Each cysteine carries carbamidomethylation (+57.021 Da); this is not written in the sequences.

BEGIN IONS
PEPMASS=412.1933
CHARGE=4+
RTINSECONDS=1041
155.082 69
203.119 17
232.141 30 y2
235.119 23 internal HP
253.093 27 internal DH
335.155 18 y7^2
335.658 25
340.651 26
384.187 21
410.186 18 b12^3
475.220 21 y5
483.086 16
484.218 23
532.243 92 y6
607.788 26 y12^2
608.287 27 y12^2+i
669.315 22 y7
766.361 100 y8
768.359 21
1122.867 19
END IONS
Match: VAM[Oxidation]NPVDHPHGGGEGR
Conf.: 90%
Formula: C67H104N24O23S; Calculated mass: 1644.7427 Da; Mass error: +0.9 ppm; Explained intensity: 63%; Bonds covered: 7 of 15; Protein match: Large ribosomal subunit protein uL2 (rplB, Q9HWD8); Protein positions: 223-238; Organism: Pseudomonas aeruginosa; Measured neutral mass: 1644.744 Da

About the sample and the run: Species sampled: Pseudomonas aeruginosa PAO1. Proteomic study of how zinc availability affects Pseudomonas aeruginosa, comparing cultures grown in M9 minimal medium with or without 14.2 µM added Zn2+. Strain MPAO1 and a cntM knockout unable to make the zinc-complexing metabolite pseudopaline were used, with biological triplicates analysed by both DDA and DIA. The sample: material: cells; medium: M9 minimal medium; time: 16 h (mid-log phase). Proteolysis was carried out with trypsin. Spectra were acquired on Q Exactive.